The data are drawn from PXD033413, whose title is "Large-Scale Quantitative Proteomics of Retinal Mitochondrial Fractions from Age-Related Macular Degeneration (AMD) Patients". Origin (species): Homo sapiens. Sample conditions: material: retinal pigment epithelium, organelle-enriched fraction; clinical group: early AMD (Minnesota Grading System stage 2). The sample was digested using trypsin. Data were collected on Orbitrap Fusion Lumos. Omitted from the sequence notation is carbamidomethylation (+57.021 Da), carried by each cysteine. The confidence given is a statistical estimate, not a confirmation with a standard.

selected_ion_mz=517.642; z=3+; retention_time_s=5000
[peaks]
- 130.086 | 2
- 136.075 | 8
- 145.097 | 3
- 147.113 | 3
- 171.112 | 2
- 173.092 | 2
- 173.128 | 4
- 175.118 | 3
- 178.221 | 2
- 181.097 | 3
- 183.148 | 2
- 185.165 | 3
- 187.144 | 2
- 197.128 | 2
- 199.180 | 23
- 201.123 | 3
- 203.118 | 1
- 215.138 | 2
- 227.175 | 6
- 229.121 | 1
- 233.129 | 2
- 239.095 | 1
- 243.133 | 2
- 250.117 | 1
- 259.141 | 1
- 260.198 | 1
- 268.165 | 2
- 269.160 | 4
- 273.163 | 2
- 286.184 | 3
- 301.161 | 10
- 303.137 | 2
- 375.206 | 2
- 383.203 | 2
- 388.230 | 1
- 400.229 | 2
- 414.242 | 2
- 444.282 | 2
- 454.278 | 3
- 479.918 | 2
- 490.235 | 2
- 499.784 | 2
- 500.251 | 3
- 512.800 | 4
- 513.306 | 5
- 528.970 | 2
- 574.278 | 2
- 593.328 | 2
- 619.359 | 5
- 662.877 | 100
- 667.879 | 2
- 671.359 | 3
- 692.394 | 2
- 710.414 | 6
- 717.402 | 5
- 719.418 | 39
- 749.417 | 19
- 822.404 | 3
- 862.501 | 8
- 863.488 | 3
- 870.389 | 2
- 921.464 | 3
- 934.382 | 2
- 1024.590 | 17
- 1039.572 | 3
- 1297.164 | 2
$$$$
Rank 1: ILSGRPPLGFLNPR(me)
Probability: 70%
Not ruled out: other, 30%
Measured neutral mass: 1549.904 Da
Marked peaks:
171.112 internal LG
173.128 internal LS-CO
199.180 a2
201.123 internal LS
227.175 b2
268.165 internal PLG
269.160 y2-NH3
286.184 y2
301.161 internal SGR
383.203 y3-NH3
400.229 y3
414.242 internal LSGR
512.800 y9(2+)
513.306 y9(2+)+i
619.359 y11(2+)
662.877 y12(2+)
710.414 y13-H2O(2+)
717.402 y6
719.418 y13(2+)
1024.590 y9